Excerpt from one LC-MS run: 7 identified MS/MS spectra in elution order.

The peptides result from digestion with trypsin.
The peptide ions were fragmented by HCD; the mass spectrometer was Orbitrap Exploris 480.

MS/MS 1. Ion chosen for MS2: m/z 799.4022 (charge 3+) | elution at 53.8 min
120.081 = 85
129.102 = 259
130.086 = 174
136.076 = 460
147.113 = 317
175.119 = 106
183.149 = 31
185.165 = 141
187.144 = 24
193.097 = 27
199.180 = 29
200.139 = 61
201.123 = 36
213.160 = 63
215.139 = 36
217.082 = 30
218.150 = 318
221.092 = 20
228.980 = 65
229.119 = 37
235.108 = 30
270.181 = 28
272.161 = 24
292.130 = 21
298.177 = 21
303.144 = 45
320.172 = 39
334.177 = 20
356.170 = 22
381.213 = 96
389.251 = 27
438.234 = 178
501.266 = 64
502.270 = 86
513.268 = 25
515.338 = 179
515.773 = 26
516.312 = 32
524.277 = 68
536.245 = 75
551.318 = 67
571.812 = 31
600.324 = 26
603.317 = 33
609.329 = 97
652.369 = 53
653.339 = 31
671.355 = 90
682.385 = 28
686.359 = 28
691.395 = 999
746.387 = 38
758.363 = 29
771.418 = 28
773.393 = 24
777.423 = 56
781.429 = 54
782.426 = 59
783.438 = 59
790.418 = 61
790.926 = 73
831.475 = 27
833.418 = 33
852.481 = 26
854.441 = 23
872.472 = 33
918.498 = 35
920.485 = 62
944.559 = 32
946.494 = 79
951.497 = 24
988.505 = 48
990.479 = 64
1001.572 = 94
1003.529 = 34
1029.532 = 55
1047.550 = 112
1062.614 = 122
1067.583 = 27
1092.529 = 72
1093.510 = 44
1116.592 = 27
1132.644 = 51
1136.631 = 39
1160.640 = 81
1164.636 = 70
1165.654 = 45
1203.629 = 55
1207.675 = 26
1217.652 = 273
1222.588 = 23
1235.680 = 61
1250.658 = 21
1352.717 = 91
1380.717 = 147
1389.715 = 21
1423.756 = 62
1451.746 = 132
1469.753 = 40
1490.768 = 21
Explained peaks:
- 120.081: imm. F
- 175.119: y1
- 185.165: a2
- 213.160: b2
- 270.181: b3
- 389.251: y3
- 686.359: y13-H2O^2
- 988.505: y9
- 990.479: y19^2
- 1092.529: y21^2
- 1116.592: y10
- 1203.629: y11
- 1490.768: y14
Candidates, best first: {"VLGFSSDEATSVSKGENLADTIR": 0.90}

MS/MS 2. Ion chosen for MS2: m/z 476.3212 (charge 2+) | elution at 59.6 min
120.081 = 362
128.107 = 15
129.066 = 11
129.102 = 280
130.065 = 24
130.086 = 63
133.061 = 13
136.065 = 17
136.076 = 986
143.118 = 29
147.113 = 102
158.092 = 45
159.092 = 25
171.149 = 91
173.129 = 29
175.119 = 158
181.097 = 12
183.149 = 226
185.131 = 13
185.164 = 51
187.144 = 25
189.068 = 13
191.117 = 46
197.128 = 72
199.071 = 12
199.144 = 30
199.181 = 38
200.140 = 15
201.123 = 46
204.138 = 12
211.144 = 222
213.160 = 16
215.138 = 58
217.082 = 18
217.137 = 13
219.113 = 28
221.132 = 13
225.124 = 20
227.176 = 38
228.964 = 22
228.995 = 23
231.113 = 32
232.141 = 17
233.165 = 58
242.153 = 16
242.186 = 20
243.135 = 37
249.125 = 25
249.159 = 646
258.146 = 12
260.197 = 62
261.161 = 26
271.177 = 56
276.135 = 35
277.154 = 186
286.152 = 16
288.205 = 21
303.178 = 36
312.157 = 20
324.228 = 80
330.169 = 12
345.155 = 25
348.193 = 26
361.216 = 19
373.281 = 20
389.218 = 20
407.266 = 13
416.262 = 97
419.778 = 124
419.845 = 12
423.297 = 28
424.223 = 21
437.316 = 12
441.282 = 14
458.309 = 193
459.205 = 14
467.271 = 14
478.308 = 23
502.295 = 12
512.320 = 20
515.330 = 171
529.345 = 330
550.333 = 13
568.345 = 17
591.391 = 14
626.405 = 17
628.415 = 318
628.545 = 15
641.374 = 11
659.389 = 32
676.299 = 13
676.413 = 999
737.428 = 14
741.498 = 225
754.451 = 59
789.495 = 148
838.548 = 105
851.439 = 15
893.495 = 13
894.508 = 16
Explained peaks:
- 158.092: y1-NH3
- 175.119: y1
- 183.149: a2
- 211.144: b2
- 232.141: y2
- 286.152: y3-NH3
- 303.178: y3
- 324.228: b3
- 416.262: y4
- 419.778: y8^2
- 423.297: int(PLLV)
- 437.316: b4
- 515.330: y5
- 628.415: y6
- 741.498: y7
- 838.548: y8
Candidates, best first: {"IPLLVLAGR": 0.90, "IPLLVIAGR": 0.10}
Likely interfering peptide: YLFAGILR/2 at m/z 476.78, with b2 277.154, y2 288.205, b3 424.223, y4 458.309, y5 529.345, y6 676.413, y7 789.495

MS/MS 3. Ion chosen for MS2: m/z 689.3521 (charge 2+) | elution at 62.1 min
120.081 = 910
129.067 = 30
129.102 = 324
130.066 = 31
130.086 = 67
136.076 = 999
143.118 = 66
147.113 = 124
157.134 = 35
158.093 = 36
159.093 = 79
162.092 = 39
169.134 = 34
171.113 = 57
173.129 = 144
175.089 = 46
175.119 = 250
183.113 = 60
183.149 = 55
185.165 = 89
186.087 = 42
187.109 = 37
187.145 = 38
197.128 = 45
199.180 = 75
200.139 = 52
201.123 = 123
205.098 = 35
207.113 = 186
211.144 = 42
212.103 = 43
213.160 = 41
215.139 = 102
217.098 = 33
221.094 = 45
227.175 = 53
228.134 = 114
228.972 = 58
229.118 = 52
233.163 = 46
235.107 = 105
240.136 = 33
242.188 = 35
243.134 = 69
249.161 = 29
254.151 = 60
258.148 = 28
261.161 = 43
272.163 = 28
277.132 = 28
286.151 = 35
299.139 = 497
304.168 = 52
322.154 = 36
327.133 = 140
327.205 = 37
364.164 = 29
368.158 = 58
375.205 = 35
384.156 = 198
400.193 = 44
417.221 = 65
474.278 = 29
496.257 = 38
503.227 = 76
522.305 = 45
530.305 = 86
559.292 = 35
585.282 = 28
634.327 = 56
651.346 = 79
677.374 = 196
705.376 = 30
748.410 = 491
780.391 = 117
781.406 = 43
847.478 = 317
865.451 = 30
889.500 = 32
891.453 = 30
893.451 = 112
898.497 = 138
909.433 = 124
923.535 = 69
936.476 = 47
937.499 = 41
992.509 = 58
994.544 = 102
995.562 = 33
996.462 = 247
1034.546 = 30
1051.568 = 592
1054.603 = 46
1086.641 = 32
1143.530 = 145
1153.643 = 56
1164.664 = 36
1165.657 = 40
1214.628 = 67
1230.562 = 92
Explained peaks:
- 120.081: imm. F
- 136.076: imm. Y
- 143.118: int(VA-CO)
- 158.093: y1-NH3
- 171.113: int(VA)
- 175.119: y1
- 200.139: int(IN-CO)
- 205.098: int(GF)
- 221.094: int(YG)
- 228.134: int(IN)
- 233.163: int(FI-CO)
- 261.161: int(FI)
- 286.151: y2-NH3
- 299.139: a2
- 304.168: int(GFV)
- 327.133: b2
- 368.158: int(YGF)
- 375.205: int(FIN)
- 384.156: b3
- 400.193: y3-NH3
- 417.221: y3
- 530.305: y4
- 677.374: y5
- 748.410: y6
- 847.478: y7
- 994.544: y8
- 1034.546: y9-NH3
- 1051.568: y9
- 1214.628: y10
Candidates, best first: {"YYGFVAFINQR": 0.99}

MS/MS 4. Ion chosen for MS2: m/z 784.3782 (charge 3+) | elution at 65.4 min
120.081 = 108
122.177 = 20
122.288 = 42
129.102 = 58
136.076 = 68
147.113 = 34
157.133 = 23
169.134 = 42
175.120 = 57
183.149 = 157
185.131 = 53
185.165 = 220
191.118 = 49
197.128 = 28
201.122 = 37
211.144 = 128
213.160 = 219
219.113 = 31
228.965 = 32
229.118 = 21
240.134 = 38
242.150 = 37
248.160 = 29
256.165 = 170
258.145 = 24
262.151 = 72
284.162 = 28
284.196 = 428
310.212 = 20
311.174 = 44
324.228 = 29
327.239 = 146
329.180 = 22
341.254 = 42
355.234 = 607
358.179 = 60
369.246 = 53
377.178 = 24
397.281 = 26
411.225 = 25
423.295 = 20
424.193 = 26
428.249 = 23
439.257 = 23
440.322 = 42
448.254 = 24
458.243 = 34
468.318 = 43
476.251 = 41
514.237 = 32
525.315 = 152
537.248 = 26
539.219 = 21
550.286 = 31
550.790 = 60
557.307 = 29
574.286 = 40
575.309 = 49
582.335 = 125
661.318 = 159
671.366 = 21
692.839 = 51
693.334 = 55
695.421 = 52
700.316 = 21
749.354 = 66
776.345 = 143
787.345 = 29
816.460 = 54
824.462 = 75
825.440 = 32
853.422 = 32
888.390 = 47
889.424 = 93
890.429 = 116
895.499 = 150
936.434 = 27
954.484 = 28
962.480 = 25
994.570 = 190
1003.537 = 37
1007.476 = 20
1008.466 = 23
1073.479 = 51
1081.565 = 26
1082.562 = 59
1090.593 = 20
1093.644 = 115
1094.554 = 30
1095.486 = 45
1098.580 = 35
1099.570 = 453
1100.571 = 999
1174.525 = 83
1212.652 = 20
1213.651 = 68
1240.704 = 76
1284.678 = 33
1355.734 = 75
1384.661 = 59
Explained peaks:
- 120.081: imm. F
- 136.076: imm. Y
- 175.120: y1
- 191.118: a2
- 219.113: b2
- 262.151: y2
- 377.178: y3
- 514.237: y4
- 692.839: y12^2
- 700.316: y5
- 787.345: y6
- 888.390: y7
- 1073.479: y9
- 1174.525: y10
- 1384.661: y12
Candidates, best first: {"AFPIM(ox)YLDPITGQTSWHDSR": 0.90}

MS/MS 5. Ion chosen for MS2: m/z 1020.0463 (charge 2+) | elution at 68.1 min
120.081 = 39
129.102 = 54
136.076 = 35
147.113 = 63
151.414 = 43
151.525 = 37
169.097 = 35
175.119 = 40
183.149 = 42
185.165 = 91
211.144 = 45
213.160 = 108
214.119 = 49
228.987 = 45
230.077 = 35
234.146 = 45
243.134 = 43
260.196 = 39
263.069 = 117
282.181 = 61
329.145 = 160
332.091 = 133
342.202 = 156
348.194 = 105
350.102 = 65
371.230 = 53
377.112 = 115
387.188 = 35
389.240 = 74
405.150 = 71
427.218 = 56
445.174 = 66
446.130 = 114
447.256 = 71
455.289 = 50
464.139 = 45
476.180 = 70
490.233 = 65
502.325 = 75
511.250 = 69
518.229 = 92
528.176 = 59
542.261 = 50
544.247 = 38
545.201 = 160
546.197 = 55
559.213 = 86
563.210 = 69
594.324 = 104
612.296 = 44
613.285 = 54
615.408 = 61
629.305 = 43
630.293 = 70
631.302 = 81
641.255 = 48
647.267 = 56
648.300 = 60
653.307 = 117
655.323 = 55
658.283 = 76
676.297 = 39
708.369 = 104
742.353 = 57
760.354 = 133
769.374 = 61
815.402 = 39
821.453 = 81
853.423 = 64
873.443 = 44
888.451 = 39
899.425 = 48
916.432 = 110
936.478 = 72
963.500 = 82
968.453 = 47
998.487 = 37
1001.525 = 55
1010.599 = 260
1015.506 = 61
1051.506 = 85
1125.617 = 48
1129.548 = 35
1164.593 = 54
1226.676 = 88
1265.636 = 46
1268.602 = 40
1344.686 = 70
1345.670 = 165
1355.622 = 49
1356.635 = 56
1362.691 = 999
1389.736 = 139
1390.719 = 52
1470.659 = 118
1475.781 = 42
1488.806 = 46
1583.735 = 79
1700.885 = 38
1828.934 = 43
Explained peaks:
- 136.076: imm. Y
- 175.119: y1
- 183.149: a2
- 211.144: b2
- 282.181: b3
- 963.500: y18^2
- 1010.599: y9
- 1125.617: y10
- 1226.676: y11
- 1389.736: y12
- 1488.806: y13
- 1700.885: y15
- 1828.934: y17
Candidates, best first: {"LPAGPDVYTDPNLIIVEGR": 0.90}

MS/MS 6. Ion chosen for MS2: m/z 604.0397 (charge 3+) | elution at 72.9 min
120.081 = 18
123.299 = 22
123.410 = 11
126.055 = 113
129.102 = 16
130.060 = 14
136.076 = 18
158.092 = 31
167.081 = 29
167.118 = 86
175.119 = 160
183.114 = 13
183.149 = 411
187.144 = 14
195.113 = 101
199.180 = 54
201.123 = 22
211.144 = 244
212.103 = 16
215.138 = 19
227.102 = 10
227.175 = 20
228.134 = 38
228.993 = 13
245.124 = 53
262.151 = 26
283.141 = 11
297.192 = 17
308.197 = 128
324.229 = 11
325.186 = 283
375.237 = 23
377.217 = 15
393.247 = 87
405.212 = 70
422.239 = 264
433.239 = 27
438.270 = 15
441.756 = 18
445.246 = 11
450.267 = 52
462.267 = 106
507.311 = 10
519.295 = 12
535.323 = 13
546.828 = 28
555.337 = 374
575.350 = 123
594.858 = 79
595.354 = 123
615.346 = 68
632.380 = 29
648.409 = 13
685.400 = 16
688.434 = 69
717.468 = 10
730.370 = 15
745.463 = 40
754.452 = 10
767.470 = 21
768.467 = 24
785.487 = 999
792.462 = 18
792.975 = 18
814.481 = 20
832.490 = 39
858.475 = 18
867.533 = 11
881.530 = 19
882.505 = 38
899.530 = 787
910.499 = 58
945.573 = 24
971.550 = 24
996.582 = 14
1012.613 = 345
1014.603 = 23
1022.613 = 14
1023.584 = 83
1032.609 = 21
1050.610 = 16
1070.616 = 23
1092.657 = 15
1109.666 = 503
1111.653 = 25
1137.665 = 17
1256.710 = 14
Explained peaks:
- 158.092: y1-NH3
- 175.119: y1
- 199.180: a2
- 227.175: b2
- 615.346: y5
- 685.400: y12^2
- 730.370: y6
- 792.462: y14^2
- 858.475: y7
- 971.550: y8
- 1070.616: y9
- 1256.710: y11
Candidates, best first: {"ILTLLSVVLKDPEITR": 0.90}

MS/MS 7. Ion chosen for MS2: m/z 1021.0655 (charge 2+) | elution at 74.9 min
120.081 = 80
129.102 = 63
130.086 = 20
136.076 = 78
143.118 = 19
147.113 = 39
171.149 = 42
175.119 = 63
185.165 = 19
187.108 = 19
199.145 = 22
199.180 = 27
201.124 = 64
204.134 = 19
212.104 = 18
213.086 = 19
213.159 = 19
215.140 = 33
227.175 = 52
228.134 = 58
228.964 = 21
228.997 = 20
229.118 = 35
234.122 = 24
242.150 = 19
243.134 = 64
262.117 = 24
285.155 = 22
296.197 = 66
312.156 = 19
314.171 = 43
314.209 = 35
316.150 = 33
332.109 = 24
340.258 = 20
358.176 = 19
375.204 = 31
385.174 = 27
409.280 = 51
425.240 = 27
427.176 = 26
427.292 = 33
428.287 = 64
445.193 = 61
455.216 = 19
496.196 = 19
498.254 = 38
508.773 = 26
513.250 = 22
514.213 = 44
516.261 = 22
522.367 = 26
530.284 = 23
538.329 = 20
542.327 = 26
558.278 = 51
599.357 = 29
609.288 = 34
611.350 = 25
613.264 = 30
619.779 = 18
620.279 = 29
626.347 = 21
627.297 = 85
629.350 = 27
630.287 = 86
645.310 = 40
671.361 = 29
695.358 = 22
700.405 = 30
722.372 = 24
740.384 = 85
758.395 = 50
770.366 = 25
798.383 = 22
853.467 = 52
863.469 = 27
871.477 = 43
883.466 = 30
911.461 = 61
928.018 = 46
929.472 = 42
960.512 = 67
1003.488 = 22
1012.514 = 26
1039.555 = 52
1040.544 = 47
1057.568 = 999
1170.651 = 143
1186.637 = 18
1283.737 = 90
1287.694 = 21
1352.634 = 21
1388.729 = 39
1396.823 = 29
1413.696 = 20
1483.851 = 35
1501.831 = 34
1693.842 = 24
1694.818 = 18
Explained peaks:
- 129.102: y1-H2O
- 130.086: y1-NH3
- 136.076: imm. Y
- 147.113: y1
- 199.180: int(IL-CO)
- 201.124: int(LS)
- 212.104: int(NP)
- 215.140: a2
- 227.175: int(IL)
- 229.118: int(DL)
- 243.134: b2
- 312.156: b3-H2O
- 314.209: y3-NH3
- 316.150: int(SDL)
- 332.109: int(ESD)
- 340.258: int(ILL)
- 358.176: int(PPY)
- 427.292: int(LSIL)
- 428.287: y4
- 445.193: b4
- 530.284: a5
- 542.327: y5
- 558.278: b5
- 599.357: y6
- 627.297: b6-H2O
- 630.287: int(PPYTGN)
- 645.310: b6
- 700.405: y7
- 740.384: b7-H2O
- 758.395: b7
- 853.467: b8-H2O
- 863.469: y8
- 871.477: b8
- 960.512: y9
- 1039.555: y10-H2O
- 1040.544: y10-NH3
- 1057.568: y10
- 1170.651: y11
- 1283.737: y12
- 1396.823: y13
- 1483.851: y14
Candidates, best first: {"LESDLSILLPPYTGNPALK": 0.99}